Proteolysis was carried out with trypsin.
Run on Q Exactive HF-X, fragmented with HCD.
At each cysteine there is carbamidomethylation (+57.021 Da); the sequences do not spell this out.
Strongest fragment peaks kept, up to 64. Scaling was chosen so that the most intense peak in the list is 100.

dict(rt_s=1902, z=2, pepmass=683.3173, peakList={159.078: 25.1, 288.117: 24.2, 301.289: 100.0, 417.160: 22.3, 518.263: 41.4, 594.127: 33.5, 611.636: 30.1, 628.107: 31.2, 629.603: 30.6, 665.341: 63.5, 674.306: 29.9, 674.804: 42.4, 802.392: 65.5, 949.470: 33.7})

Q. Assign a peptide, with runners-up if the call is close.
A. TGEEFHFQTGGR - 0.99

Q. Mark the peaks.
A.
518.263 y5+
665.341 y6+
802.392 y7+
949.470 y8+
159.078 b2+
288.117 b3+
417.160 b4+
674.306 prec-H2O++
674.804 prec-NH3++